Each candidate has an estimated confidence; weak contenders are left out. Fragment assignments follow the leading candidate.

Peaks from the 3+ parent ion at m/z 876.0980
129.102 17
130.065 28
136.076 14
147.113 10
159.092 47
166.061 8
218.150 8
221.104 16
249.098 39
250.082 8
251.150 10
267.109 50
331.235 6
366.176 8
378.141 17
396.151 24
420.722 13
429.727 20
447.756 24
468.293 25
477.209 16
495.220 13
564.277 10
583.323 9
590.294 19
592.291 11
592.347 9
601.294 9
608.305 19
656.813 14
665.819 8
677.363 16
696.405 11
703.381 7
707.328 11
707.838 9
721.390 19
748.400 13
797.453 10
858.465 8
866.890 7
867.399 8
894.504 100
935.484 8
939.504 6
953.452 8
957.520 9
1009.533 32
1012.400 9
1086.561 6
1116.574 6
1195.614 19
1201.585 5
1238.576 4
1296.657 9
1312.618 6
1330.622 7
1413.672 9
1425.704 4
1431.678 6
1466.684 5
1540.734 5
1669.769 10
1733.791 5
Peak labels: y1 147.113 | y2 218.150 | y3 331.235 | y4 468.293 | y5 583.323 | y6 696.405 | y7 797.453 | y8 894.504 | y8 2+ 447.756 | y9 1009.533 | y10 1195.614 | y11 1296.657 | y12 1425.704 | y13 1540.734 | y14 1669.769 | y16 2+ 953.452 | b2 267.109 | b3 396.151 | b4 495.220 | b5 608.305 | b6 721.390 | b7 2+ 429.727 | b8 957.520 | b9 1086.561 | b10 1201.585 | b10 2+ 601.294 | b11 1330.622 | b11 2+ 665.819 | b12 1431.678 | b14 2+ 866.890 | y1-H2O 129.102 | b2-H2O 249.098 | b3-H2O 378.141 | b4-H2O 477.209 | b5-H2O 590.294 | b6-H2O 703.381 | b7-H2O 2+ 420.722 | b8-H2O 939.504 | b10-H2O 2+ 592.291 | b11-H2O 1312.618 | b11-H2O 2+ 656.813 | b12-H2O 1413.672 | internal IH 251.150 | internal HEV 366.176 | internal PTLDH 564.277 | internal PTLDHL 677.363 | imm. W 159.092 | b14 2+ 13C 867.399
Candidate sequences: {"EHEVLIHVEDETWDPTLDHLAK": 0.99}
Calculated monoisotopic mass: 2625.2711 Da
Taxon: Homo sapiens
Neutral mass: 2625.272 Da
Order taken from the database: E1-H2

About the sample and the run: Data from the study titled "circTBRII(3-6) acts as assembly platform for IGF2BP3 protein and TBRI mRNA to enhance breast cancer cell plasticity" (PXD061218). Sampled organism(s): Homo sapiens. Conditions of this sample: strain: MDA-MB-231; material: cell lysate; extract: RNA pull-down with biotinylated antisense probe, on-bead tryptic digest. The sample was digested using trypsin. Run on Orbitrap Exploris 480, fragmented with HCD.